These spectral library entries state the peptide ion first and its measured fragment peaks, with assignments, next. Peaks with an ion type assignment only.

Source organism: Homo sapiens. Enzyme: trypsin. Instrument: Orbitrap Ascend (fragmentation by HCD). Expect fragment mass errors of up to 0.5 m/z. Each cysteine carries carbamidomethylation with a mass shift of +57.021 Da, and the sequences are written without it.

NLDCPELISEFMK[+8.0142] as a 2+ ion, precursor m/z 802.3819
155.0 133 y1
200.1 490 a2
211.1 135 b2-NH3
228.1 314 b2
343.2 202 b3
433.1 106 y3
562.3 107 y4
649.3 440 y5
762.5 251 y6
875.6 159 y7
1004.5 107 y8
1101.6 999 y9
1261.6 256 y10
1376.6 435 y11
Posterior probability: 99%

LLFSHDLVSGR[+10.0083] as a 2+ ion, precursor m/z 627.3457
185.1 382 y1
199.2 167 a2
227.1 201 b2
242.2 177 y2
397.1 285 y7 2+
428.1 211 y4
514.2 265 y9 2+
535.3 202 b10 2+
541.3 219 y5
656.4 277 y6
713.4 239 b6
793.4 272 y7
826.4 368 b7
880.5 275 y8
1027.6 274 y9
1069.5 999 b10
Posterior probability: 99%

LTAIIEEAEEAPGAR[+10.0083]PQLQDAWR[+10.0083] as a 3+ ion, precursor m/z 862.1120
185.1 106 y1
197.1 164 b2-H2O
268.1 322 b3-H2O
286.1 185 b3
371.2 221 y2
399.3 184 b4
442.2 258 y3
698.5 249 b14 2+
707.8 278 y12 2+
743.5 303 y13 2+
807.8 206 y14 2+
872.5 349 y15 2+
908.0 449 y16 2+
963.5 99 y17-H2O 2+
972.6 369 y17 2+
1023.5 139 y8
1037.0 826 y18 2+
1093.6 999 y19 2+
1150.1 264 y20 2+
1185.7 352 y21 2+
Posterior probability: 99%

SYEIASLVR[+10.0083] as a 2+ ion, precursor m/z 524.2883
136.1 271 immonium Y
185.1 356 y1
223.0 999 a2
233.2 367 b2-H2O
251.1 564 b2
284.1 170 y2
380.1 165 b3
484.3 264 y4
555.4 744 y5
556.3 184 y5 isotope
668.5 593 y6
797.6 841 y7
Posterior probability: 99%

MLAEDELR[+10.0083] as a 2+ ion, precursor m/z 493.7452
185.1 68 y1
217.2 519 a2
245.1 95 b2
280.2 22 y2-H2O
298.2 90 y2 or b3-H2O
316.1 34 b3
427.3 101 y3
445.1 21 b4
542.3 119 y4
653.4 34 y5-H2O
654.4 12 y5-H2O isotope
671.4 191 y5
724.4 27 y6-H2O
742.4 999 y6
855.5 269 y7
Posterior probability: 99%